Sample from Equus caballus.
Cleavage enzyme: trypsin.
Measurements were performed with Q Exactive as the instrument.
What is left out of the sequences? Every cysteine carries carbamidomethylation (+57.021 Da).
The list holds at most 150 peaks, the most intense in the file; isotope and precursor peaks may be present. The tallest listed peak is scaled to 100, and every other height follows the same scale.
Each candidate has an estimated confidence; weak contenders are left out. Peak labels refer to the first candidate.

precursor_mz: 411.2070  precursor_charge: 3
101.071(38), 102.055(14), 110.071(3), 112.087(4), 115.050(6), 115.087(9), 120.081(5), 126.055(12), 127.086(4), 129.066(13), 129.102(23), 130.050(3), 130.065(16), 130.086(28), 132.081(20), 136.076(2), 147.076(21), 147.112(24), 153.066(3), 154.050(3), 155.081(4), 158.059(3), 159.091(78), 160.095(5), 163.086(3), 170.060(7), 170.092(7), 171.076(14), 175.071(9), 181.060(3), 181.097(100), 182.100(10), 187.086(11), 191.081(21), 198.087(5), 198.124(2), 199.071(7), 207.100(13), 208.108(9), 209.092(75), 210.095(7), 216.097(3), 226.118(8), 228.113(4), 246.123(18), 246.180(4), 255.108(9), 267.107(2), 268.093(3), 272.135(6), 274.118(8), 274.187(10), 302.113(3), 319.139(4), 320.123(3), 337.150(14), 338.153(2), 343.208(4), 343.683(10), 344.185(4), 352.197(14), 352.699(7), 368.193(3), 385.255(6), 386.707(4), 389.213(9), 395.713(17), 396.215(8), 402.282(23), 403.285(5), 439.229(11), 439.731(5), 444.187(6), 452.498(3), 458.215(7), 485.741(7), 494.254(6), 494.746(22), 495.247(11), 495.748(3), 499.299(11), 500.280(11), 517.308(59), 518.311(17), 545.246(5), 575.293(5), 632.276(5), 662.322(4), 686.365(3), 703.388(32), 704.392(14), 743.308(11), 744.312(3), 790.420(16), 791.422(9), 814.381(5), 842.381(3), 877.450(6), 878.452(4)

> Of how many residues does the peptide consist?
It has 10 residues.

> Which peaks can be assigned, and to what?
{"147.112": "y(1) +K", "246.180": "y(2) +V", "402.282": "y(3) +R", "517.308": "y(4) +D", "703.388": "y(5) +W", "352.197": "y(5)^2+", "790.420": "y(6) +S", "395.713": "y(6)^2+", "877.450": "y(7) +S", "439.229": "y(7)^2+", "368.193": "y(9)^3+ +PQ", "129.102": "y(1)-H2O", "130.086": "y(1)-NH3", "385.255": "y(3)-NH3", "499.299": "y(4)-H2O", "500.280": "y(4)-NH3", "686.365": "y(5)-NH3", "343.683": "y(5)-NH3^2+", "386.707": "y(6)-H2O^2+", "494.254": "y(8)-H2O^2+", "494.746": "y(8)-NH3^2+", "209.092": "b(2)-H2O", "337.150": "b(3)-H2O", "102.055": "a(1)", "147.076": "int. SS-CO", "175.071": "int. SS", "198.087": "int. QS-H2O", "198.124": "int. PQ-CO", "216.097": "int. QS", "226.118": "int. PQ", "246.123": "int. SW-CO", "272.135": "int. DR", "274.118": "int. SW", "302.113": "int. WD", "458.215": "int. WDR", "545.246": "int. SWDR", "101.071": "Imm-Q", "112.087": "Imm-R-NH3", "159.091": "Imm-W", "160.095": "Imm-W 13C", "210.095": "b(2)-H2O 13C", "338.153": "b(3)-H2O 13C", "344.185": "y(5)-NH3^2+ 13C", "352.699": "y(5)^2+ 13C", "396.215": "y(6)^2+ 13C", "403.285": "y(3) 13C", "439.731": "y(7)^2+ 13C", "495.247": "y(8)-NH3^2+ 13C", "495.748": "y(8)-NH3^2+ 13C2", "518.311": "y(4) 13C", "704.392": "y(5) 13C", "791.422": "y(6) 13C", "878.452": "y(7) 13C"}

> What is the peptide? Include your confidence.
EPQSSWDRVK, almost certain, 99%